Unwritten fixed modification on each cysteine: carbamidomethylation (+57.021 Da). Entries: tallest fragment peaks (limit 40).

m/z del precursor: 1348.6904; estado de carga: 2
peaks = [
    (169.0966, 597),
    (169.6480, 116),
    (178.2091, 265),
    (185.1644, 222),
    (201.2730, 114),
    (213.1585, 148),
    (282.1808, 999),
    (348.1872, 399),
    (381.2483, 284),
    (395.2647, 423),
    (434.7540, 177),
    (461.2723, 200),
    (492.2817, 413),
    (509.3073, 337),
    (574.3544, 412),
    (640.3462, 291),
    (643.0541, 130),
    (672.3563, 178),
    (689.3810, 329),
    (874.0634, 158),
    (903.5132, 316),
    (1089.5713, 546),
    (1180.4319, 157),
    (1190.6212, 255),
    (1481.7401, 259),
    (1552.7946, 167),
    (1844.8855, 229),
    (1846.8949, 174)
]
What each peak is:
  348.1872 y3
  461.2723 y4
  574.3544 y5
  689.3810 y6
  903.5132 y8
  1089.5713 y10
  1190.6212 y11
  1481.7401 y13
  1552.7946 y14
  1844.8855 y16
  213.1585 b2
  381.2483 b4
  672.3563 y6-17
  185.1644 a2
  169.0966 internal PA
  282.1808 internal IPA
  395.2647 internal IPAL
  509.3073 internal PALLN
  640.3462 internal PALLNM
Interpretation: VIPALLNMYEAYQTGETIDLLNSK
Probability correct: 0.99
Mods: none
Elemental formula: C121H194N28O39S
Theoretical neutral mass: 2695.3779 Da
Precursor error: -4.3 ppm
Intensity explained: 79%
Backbone bonds with an ion: 12 of 23
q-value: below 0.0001
Source protein: DUF3754 domain-containing protein (Fjoh_1825, A5FIW5)
Position in protein: 236-259
Species: Flavobacterium johnsoniae
Neutral mass: 2695.366 Da
Residues the ladder does not order: V1-I2, P3-A4, L5-M8, Y9-E10, Y12-Q13, G15-E16, T17-I18, N22-K24

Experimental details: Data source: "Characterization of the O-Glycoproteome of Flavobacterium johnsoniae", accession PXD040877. Sample source (organism): Flavobacterium johnsoniae UW101. Recorded for this sample: strain: UW101; extract: SDS-PAGE gel bands, trypsin digest. The enzyme used for digestion was trypsin. Recorded on Orbitrap Fusion Lumos.